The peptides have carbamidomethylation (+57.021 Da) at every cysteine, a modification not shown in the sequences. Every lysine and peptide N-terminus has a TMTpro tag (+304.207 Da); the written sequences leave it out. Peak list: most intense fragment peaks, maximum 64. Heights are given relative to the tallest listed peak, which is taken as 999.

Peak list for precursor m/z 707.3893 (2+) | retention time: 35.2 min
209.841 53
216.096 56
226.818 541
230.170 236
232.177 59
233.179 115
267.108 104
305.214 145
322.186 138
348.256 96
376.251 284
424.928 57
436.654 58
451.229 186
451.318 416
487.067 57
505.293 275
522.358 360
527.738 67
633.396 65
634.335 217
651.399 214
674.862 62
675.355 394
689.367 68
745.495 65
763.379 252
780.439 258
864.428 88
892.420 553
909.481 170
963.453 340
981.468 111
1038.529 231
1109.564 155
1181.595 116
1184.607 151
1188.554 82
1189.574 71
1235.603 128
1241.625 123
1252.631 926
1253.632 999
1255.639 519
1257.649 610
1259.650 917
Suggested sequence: AEEEEAK - very strong
Modified residues: only the fixed ones; Elemental formula: C48[13C]14H102N10[15N]4O22; Mass error: -0.3 ppm; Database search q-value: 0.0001; Residues whose order the peaks leave open: none
Assignments:
mz,ion
305.21,intact tag
348.26,a1+
376.25,b1+
451.32,y1+
505.29,b2+
522.36,y2+
634.34,b3+
651.40,y3+
763.38,b4+
780.44,y4+
864.43,a5+
892.42,b5+
909.48,y5+
963.45,b6+
1038.53,y6+

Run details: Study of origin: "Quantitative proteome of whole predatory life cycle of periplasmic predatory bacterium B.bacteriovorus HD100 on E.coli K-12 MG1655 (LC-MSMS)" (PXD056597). Taxonomy: Bdellovibrio bacteriovorus HD100. The sample: strain: HD100 and K-12 MG1655; material: cell pellet; genotype: wild type; medium: Ca/HEPES buffer. The protein sample was treated with trypsin for digestion. Instrument for these spectra: Orbitrap Fusion Lumos.